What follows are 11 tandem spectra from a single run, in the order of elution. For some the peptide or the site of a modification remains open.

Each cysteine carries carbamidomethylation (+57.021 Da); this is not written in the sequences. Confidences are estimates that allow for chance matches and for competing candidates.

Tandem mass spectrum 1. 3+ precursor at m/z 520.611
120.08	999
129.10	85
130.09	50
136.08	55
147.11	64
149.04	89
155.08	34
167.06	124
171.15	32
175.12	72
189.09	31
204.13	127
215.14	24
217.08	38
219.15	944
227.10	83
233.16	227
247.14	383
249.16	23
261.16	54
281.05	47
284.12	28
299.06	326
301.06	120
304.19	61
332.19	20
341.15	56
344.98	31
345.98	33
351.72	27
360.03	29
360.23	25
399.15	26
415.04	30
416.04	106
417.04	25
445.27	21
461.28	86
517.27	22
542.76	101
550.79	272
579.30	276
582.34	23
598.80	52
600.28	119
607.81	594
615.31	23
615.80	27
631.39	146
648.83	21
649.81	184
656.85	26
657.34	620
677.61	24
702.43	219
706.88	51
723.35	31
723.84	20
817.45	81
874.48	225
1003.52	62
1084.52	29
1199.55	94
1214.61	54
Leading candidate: FVVGGPQ(deam)GDAGLTGRK
Estimated probability: 99%
Protein's organism: Synechocystis sp. | Order taken from the database: G11-L12, G14-R15
Peak identities: 147.11 (y_1), 360.23 (y_3), 461.28 (y_4), 631.39 (y_6), 702.43 (y_7), 351.72 (y_7(2+)), 817.45 (y_8), 874.48 (y_9), 1003.52 (y_10), 550.79 (y_11(2+)), 579.30 (y_12(2+)), 1214.61 (y_13), 607.81 (y_13(2+)), 657.34 (y_14(2+)), 706.88 (y_15(2+)), 247.14 (b_2), 129.10 (y_1-H2O), 130.09 (y_1-NH3), 598.80 (y_13-H2O(2+)), 648.83 (y_14-NH3(2+)), 219.15 (a_2), 155.08 (GP internal), 215.14 (LT internal), 227.10 (PQ(deam) internal), 284.12 (GPQ(deam) internal), 341.15 (GGPQ(deam) internal), 399.15 (PQ(deam)GD internal), 120.08 (immonium F)

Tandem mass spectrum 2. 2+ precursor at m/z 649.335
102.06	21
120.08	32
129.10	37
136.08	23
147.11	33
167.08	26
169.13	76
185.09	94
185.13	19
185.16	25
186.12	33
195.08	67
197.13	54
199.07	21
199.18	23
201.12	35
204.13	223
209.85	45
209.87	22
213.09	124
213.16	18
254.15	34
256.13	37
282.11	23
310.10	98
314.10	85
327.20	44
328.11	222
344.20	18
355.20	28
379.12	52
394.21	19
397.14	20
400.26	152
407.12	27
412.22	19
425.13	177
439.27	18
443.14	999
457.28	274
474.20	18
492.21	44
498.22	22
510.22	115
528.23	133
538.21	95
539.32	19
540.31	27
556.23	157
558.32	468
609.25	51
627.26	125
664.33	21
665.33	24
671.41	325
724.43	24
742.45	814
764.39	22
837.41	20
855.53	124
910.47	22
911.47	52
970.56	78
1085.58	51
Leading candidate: (+26)-EGDDIAITGPVGK
Estimated probability: 85%
Protein's organism: Synechocystis sp. | Order taken from the database: E1-G2, P10-V11
Peak identities: 147.11 (y_1), 204.13 (y_2), 400.26 (y_4), 457.28 (y_5), 558.32 (y_6), 671.41 (y_7), 742.45 (y_8), 855.53 (y_9), 970.56 (y_10), 1085.58 (y_11), 213.09 (b_2), 328.11 (b_3), 443.14 (b_4), 556.23 (b_5), 627.26 (b_6), 129.10 (y_1-H2O), 186.12 (y_2-H2O), 540.31 (y_6-H2O), 327.20 (y_7-H2O(2+)), 724.43 (y_8-H2O), 195.08 (b_2-H2O), 310.10 (b_3-H2O), 425.13 (b_4-H2O), 538.21 (b_5-H2O), 609.25 (b_6-H2O), 185.09 (a_2), 528.23 (a_5), 169.13 (PV-CO internal), 185.13 (IA internal), 197.13 (PV internal), 254.15 (GPV internal), 256.13 (TGP internal), 355.20 (TGPV internal), 102.06 (immonium E)

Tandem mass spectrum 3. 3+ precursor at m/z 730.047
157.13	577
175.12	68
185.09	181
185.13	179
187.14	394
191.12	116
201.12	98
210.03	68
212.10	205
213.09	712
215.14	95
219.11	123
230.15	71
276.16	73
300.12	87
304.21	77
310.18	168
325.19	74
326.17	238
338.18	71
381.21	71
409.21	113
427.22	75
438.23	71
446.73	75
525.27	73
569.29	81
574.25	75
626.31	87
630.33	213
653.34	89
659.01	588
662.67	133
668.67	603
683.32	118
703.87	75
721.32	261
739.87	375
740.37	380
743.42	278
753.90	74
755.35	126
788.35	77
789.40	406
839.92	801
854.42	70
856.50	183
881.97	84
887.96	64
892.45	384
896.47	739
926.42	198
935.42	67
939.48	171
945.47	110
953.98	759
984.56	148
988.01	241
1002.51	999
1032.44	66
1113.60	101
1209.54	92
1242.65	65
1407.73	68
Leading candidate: AIPN(deam)LTVIRPADGNETSGAYK
Estimated probability: 90%
Protein's organism: Synechocystis sp. | Order taken from the database: A1-I2, P10-D12, G13-N14, Y20-K21
Peak identities: 310.18 (y_2), 381.21 (y_3), 438.23 (y_4), 525.27 (y_5), 626.31 (y_6), 755.35 (y_7), 926.42 (y_9), 1209.54 (y_12), 683.32 (y_13(2+)), 739.87 (y_14(2+)), 789.40 (y_15(2+)), 839.92 (y_16(2+)), 896.47 (y_17(2+)), 953.98 (y_18(2+)), 1002.51 (y_19(2+)), 668.67 (y_19(3+)), 185.13 (b_2), 887.96 (y_17-NH3(2+)), 945.47 (y_18-NH3(2+)), 157.13 (a_2), 185.09 (PN(deam)-CO internal), 187.14 (LT-CO internal), 201.12 (TV internal), 213.09 (PN(deam) internal), 215.14 (LT internal), 326.17 (IPN(deam) internal), 427.22 (PN(deam)LT internal), 740.37 (y_14(2+) iso1)

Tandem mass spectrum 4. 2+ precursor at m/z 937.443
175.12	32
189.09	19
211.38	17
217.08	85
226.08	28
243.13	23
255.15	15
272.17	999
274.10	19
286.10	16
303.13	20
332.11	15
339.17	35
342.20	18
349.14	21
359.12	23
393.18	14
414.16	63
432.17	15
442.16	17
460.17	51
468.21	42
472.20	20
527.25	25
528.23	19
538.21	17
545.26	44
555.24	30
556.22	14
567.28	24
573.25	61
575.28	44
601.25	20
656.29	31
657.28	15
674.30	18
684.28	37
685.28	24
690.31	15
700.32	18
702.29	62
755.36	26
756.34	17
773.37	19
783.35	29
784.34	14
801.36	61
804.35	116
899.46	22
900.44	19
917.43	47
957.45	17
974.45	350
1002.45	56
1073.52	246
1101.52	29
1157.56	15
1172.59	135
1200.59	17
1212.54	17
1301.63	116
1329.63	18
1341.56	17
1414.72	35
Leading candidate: TDS(fo)QLEVVGINDTSDPR
Estimated probability: 85%
Protein's organism: Synechocystis sp. | Order taken from the database: T1-D2, T13-D15
Peak identities: 175.12 (y_1), 272.17 (y_2), 575.28 (y_5), 690.31 (y_6), 804.35 (y_7), 917.43 (y_8), 974.45 (y_9), 1073.52 (y_10), 1172.59 (y_11), 1301.63 (y_12), 1414.72 (y_13), 217.08 (b_2), 332.11 (b_3), 460.17 (b_4), 573.25 (b_5), 702.29 (b_6), 801.36 (b_7), 900.44 (b_8), 957.45 (b_9), 255.15 (y_2-NH3), 442.16 (b_4-H2O), 555.24 (b_5-H2O), 556.22 (b_5-NH3), 684.28 (b_6-H2O), 783.35 (b_7-H2O), 784.34 (b_7-NH3), 189.09 (a_2), 432.17 (a_4), 545.26 (a_5), 674.30 (a_6), 773.37 (a_7), 243.13 (LE internal), 342.20 (LEV internal), 359.12 (DS(fo)Q internal), 472.20 (DS(fo)QL internal)

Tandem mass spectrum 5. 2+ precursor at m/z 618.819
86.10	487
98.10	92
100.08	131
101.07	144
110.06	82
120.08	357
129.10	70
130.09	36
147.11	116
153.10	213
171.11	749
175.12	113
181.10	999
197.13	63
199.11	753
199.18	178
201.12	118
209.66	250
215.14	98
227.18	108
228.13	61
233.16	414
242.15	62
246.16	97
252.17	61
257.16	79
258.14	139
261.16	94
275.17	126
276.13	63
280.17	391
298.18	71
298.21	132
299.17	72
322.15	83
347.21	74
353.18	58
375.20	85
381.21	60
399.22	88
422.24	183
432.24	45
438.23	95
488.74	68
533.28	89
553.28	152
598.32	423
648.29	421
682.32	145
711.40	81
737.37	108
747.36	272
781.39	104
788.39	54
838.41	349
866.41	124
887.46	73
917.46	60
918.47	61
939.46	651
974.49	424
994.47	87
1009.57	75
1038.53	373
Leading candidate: (+26)-ATVTGVEMFQK
Estimated probability: 85%
Protein's organism: Synechocystis sp. | Order taken from the database: A1-T2
Peak identities: 147.11 (y_1), 275.17 (y_2), 422.24 (y_3), 553.28 (y_4), 682.32 (y_5), 781.39 (y_6), 838.41 (y_7), 939.46 (y_8), 1038.53 (y_9), 199.11 (b_2), 298.18 (b_3), 399.22 (b_4), 129.10 (y_1-H2O), 130.09 (y_1-NH3), 257.16 (y_2-H2O), 258.14 (y_2-NH3), 181.10 (b_2-H2O), 280.17 (b_3-H2O), 381.21 (b_4-H2O), 438.23 (b_5-H2O), 171.11 (a_2), 201.12 (TV internal), 276.13 (FQ internal), 101.07 (immonium Q), 120.08 (immonium F)

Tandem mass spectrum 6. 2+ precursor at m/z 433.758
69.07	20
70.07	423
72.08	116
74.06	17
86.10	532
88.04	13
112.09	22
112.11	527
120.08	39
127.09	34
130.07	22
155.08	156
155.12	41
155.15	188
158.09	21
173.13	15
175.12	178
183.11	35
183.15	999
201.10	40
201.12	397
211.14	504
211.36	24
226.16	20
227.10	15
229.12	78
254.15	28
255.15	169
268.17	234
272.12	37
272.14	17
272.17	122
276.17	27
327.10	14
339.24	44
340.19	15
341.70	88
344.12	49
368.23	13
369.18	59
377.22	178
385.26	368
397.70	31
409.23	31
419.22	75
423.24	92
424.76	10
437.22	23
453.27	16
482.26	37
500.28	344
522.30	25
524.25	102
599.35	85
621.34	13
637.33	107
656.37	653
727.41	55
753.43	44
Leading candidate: (+26)-IAGVDLPR
Estimated probability: 85%
Protein's organism: Synechocystis sp. | Order taken from the database: none
Peak identities: 175.12 (y_1), 272.17 (y_2), 385.26 (y_3), 500.28 (y_4), 599.35 (y_5), 656.37 (y_6), 727.41 (y_7), 211.14 (b_2), 268.17 (b_3), 482.26 (b_5), 158.09 (y_1-NH3), 255.15 (y_2-NH3), 368.23 (y_3-NH3), 112.11 (a_1), 183.15 (a_2), 424.76 (precursor-H2O(2+)), 201.12 (DL-CO internal), 229.12 (DL internal), 272.12 (GVD internal), 70.07 (immonium P), 72.08 (immonium V), 86.10 (immonium L/I), 88.04 (immonium D), 112.09 (immonium R-NH3)

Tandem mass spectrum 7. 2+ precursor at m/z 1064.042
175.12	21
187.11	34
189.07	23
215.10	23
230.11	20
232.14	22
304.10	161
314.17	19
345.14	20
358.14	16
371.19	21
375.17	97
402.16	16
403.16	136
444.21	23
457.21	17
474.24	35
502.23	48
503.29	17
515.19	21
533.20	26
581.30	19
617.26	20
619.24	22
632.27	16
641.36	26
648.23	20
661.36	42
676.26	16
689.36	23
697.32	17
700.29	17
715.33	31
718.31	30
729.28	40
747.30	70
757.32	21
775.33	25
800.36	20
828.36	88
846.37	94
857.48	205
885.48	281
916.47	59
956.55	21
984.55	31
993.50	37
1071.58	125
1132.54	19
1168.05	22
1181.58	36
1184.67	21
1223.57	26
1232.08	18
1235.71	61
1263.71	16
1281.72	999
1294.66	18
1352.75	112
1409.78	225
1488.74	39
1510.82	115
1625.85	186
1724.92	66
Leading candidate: GMDVVDTGAPIS(fo)VPVGTGTLGR
Estimated probability: 65%
Competing matches: GMDVVDTGAPISVPVGT(fo)GTLGR, probability 15%
The site of the modification is ambiguous.
Protein's organism: Synechocystis sp.
Peak identities for the first candidate: 175.12 (y_1), 232.14 (y_2), 503.29 (y_5), 661.36 (y_7), 857.48 (y_9), 956.55 (y_10), 1071.58 (y_11), 1184.67 (y_12), 1281.72 (y_13), 641.36 (y_13(2+)), 1352.75 (y_14), 1409.78 (y_15), 1510.82 (y_16), 1625.85 (y_17), 1724.92 (y_18), 189.07 (b_2), 304.10 (b_3), 403.16 (b_4), 502.23 (b_5), 617.26 (b_6), 718.31 (b_7), 775.33 (b_8), 846.37 (b_9), 1263.71 (y_13-H2O), 700.29 (b_7-H2O), 757.32 (b_8-H2O), 828.36 (b_9-H2O), 375.17 (a_4), 474.24 (a_5), 187.11 (DV-CO internal), 215.10 (DV internal), 230.11 (TGA internal), 314.17 (DVV internal), 345.14 (DTGA internal)

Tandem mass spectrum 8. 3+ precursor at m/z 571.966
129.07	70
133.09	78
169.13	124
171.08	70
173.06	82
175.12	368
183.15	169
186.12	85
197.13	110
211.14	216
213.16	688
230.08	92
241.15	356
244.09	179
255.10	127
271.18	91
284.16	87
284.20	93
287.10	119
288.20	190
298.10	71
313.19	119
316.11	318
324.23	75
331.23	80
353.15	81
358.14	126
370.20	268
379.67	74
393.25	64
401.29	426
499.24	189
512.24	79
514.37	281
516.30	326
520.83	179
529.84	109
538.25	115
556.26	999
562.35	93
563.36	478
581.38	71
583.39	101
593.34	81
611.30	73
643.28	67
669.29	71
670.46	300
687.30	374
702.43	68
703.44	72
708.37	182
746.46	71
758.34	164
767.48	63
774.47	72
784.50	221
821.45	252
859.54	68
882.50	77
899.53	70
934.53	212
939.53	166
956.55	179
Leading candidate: (+26)-TLEEGMAGDNVGLLLR
Estimated probability: 90%
Protein's organism: Synechocystis sp. | Order taken from the database: T1-L2, V11-G12
Peak identities: 175.12 (y_1), 288.20 (y_2), 401.29 (y_3), 514.37 (y_4), 670.46 (y_6), 784.50 (y_7), 899.53 (y_8), 956.55 (y_9), 241.15 (b_2), 370.20 (b_3), 499.24 (b_4), 556.26 (b_5), 687.30 (b_6), 758.34 (b_7), 271.18 (y_2-NH3), 767.48 (y_7-NH3), 882.50 (y_8-NH3), 939.53 (y_9-NH3), 538.25 (b_5-H2O), 669.29 (b_6-H2O), 213.16 (a_2), 129.07 (AG internal), 173.06 (GD internal), 230.08 (DN internal), 244.09 (AGD internal), 284.20 (GLL internal), 287.10 (GDN internal), 298.10 (EEG-H2O internal), 316.11 (EEG internal), 358.14 (AGDN internal)

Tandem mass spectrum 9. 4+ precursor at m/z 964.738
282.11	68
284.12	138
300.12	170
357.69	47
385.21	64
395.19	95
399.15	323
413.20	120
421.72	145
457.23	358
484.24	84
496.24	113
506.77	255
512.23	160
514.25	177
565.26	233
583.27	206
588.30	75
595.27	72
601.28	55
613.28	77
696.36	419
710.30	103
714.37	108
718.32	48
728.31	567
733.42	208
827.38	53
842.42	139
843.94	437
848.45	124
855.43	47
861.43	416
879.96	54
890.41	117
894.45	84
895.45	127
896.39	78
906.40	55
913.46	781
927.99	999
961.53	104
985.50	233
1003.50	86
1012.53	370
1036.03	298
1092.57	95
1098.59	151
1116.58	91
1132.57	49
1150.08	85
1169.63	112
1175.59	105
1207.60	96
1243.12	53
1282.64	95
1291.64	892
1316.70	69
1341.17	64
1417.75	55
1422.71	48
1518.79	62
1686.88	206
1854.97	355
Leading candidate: (+26)-EGSITSIQAVYVPADDLTDPAPATTFAHLDGTTVLSR
Estimated probability: 80%
Peak identities: 733.42 (y_7), 848.45 (y_8), 961.53 (y_9), 1098.59 (y_10), 1169.63 (y_11), 1316.70 (y_12), 1417.75 (y_13), 1518.79 (y_14), 1686.88 (y_16), 843.94 (y_16(2+)), 1854.97 (y_18), 927.99 (y_18(2+)), 985.50 (y_19(2+)), 1036.03 (y_20(2+)), 1092.57 (y_21(2+)), 1150.08 (y_22(2+)), 1207.60 (y_23(2+)), 1243.12 (y_24(2+)), 1291.64 (y_25(2+)), 861.43 (y_25(3+)), 1341.17 (y_26(2+)), 894.45 (y_26(3+)), 1422.71 (y_27(2+)), 300.12 (b_3), 413.20 (b_4), 514.25 (b_5), 601.28 (b_6), 714.37 (b_7), 842.42 (b_8), 913.46 (b_9), 1012.53 (b_10), 1175.59 (b_11), 1282.64 (y_25-H2O(2+)), 282.11 (b_3-H2O), 395.19 (b_4-H2O), 496.24 (b_5-H2O), 583.27 (b_6-H2O), 696.36 (b_7-H2O), 895.45 (b_9-H2O), 385.21 (a_4), 284.12 (PAD internal), 399.15 (PADD internal), 512.23 (PADDL internal), 613.28 (PADDLT internal)

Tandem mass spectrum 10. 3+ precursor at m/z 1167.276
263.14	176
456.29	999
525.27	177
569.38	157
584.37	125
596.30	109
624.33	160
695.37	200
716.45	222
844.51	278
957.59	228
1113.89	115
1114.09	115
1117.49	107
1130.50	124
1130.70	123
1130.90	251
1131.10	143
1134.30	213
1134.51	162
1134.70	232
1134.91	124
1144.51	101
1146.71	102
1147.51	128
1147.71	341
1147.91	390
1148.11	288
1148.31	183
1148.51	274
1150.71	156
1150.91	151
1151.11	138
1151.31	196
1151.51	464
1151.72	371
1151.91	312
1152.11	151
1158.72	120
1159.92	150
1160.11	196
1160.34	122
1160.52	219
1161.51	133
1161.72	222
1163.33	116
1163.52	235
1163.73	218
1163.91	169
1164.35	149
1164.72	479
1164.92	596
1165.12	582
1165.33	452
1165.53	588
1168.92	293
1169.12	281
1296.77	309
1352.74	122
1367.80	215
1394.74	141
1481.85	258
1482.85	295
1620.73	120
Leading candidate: GVTVN(deam)AVAPGFIATDM(ox)TENLNAEPILQFIPLAR
Estimated probability: 55%
Competing matches: GVTVNAVAPGFIATDM(ox)TEN(deam)LNAEPILQFIPLAR, probability 20%
The site of the modification is ambiguous.
Peak identities for the first candidate: 456.29 (y_4), 569.38 (y_5), 716.45 (y_6), 844.51 (y_7), 957.59 (y_8), 584.37 (y_10(2+)), 1296.77 (y_11), 1367.80 (y_12), 1481.85 (y_13), 1150.71 (y_10-NH3), 525.27 (b_6-H2O), 624.33 (b_7-H2O), 695.37 (b_8-H2O), 1482.85 (y_13 iso1)

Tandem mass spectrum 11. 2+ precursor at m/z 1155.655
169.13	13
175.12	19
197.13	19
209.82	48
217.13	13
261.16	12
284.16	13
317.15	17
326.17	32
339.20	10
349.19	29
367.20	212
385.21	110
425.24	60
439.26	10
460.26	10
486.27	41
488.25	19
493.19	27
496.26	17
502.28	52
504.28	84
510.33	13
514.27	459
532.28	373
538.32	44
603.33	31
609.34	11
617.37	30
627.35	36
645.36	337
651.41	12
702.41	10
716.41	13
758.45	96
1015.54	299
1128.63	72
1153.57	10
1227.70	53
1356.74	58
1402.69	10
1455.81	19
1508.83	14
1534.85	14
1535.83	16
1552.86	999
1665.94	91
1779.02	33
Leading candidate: (+26)-LGSTFLLPVEVIPMALTPVMR
Estimated probability: 90%
Protein's organism: Synechocystis sp. | Order taken from the database: L1-G2, P13-A15, P18-M20
Peak identities: 175.12 (y_1), 502.28 (y_4), 603.33 (y_5), 716.41 (y_6), 1015.54 (y_9), 1128.63 (y_10), 1227.70 (y_11), 1356.74 (y_12), 1455.81 (y_13), 1552.86 (y_14), 1665.94 (y_15), 1779.02 (y_16), 197.13 (b_2), 284.16 (b_3), 385.21 (b_4), 532.28 (b_5), 645.36 (b_6), 758.45 (b_7), 1534.85 (y_14-H2O), 1535.83 (y_14-NH3), 367.20 (b_4-H2O), 514.27 (b_5-H2O), 627.35 (b_6-H2O), 169.13 (a_2), 504.28 (a_5), 617.37 (a_6), 261.16 (FL internal), 326.17 (PVE internal), 425.24 (PVEV internal), 439.26 (LPVE internal), 538.32 (PVEVI internal)

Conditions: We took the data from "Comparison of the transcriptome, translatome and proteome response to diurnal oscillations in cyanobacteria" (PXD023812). The sample was prepared from Synechocystis sp. PCC 6803 substr. GT-I. Bead-beating lysis in 8 M urea/TEAB, DTT/CAA reduction-alkylation, Lys-C then trypsin digestion, C18 Sep-Pak cleanup; nanoLC on 50 cm C18 column, 90 min gradient, Q Exactive HF data-dependent Top 8 acquisition. Conditions of this sample: strain: PCC 6803 substrain GT-I; material: cells; medium: BG-11; setting: turbidostat photobioreactor, artificial day-night light regime, 7% CO2. The proteins were cleaved with trypsin. Fragmentation: HCD; instrument: Q Exactive HF.